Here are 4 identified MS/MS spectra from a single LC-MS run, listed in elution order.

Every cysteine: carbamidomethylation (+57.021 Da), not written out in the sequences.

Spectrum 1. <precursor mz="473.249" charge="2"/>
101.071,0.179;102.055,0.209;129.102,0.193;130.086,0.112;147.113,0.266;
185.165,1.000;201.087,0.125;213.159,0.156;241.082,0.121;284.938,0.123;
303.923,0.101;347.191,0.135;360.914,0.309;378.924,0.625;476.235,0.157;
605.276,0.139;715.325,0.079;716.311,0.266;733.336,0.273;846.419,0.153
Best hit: VLQEEAEK
Confidence in the match: 0.99
Labelled peaks:
immonium Q: 101.071
immonium E: 102.055
y1-H2O: 129.102
y1-NH3: 130.086
y1: 147.113
a2: 185.165
internal EA: 201.087
b2: 213.159
y3: 347.191
y4: 476.235
y5: 605.276
y6-H2O: 715.325
y6-NH3: 716.311
y6: 733.336
y7: 846.419

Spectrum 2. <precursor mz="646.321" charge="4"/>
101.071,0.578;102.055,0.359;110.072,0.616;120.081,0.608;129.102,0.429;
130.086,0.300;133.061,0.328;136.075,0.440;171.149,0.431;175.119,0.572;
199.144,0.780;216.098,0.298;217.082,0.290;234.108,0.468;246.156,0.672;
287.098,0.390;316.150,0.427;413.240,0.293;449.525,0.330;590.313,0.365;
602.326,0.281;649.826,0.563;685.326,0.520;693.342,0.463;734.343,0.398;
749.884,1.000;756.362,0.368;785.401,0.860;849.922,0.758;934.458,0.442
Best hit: SPSRQEAQEALSPREEAGGQVEAR
Confidence in the match: 0.90
Labelled peaks:
immonium Q: 101.071
immonium E: 102.055
y1: 175.119
y2: 246.156
y5: 602.326
y12 2+: 649.826
b6: 685.326
y13 2+: 693.342
y14 2+: 749.884
b7: 756.362
y15 2+: 785.401
y16 2+: 849.922

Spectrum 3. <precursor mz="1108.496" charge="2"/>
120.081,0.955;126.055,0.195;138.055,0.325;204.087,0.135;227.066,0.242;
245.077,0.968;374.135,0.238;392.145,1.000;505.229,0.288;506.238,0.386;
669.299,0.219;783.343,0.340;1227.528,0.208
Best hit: EDFILQNEEESVNYCQAK
Confidence in the match: 0.90
Labelled peaks:
immonium F: 120.081
b2-H2O: 227.066
b2: 245.077
b3-H2O: 374.135
b3: 392.145
b4: 505.229
y4: 506.238
y5: 669.299
y6: 783.343
y10: 1227.528

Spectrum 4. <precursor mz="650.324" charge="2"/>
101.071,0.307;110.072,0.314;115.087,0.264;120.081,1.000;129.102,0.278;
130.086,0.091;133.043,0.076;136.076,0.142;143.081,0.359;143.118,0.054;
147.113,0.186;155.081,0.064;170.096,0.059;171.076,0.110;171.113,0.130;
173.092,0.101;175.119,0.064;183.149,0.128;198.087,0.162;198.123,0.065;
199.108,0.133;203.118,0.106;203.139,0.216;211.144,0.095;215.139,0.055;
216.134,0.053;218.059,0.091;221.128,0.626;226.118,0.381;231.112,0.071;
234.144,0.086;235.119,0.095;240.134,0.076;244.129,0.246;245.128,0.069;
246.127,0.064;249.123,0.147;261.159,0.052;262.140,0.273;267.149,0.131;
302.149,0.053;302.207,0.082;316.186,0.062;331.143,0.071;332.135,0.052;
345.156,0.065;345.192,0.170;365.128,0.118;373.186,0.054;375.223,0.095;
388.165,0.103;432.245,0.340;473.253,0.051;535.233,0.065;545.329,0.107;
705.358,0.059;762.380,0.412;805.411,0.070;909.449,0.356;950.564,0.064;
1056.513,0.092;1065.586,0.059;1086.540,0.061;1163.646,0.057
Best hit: AATFFGCIGIDK
Confidence in the match: 0.99
Labelled peaks:
a2: 115.087
immonium F: 120.081
y1-H2O: 129.102
y1-NH3: 130.086
immonium C(cam): 133.043
b2: 143.081
internal IG-CO: 143.118
y1: 147.113
internal AT-H2O: 155.081
internal IG: 171.113
internal AT: 173.092
a3: 216.134
internal GC: 218.059
internal TF-CO: 221.128
b3-H2O: 226.118
internal TF-H2O: 231.112
b3: 244.129
internal TF: 249.123
y2: 262.140
internal GCI: 331.143
internal FGC: 365.128
b4-H2O: 373.186
y3: 375.223
internal GCIG: 388.165
y4: 432.245
y5: 545.329
y6: 705.358
y7: 762.380
y8: 909.449
y9: 1056.513

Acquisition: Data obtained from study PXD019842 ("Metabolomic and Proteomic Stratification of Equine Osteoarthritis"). Species of origin: Equus caballus. Synovial fluid treated with hyaluronidase and filtered; native or ProteoMiner-depleted; trypsin (plus Lys-C for depleted) digestion; nanoLC Q Exactive, 60, 90 or 120 min gradients. Experimental condition: material: synovial fluid; extract: ProteoMiner depleted. The protein sample was treated with trypsin for digestion. Instrument used: Q Exactive.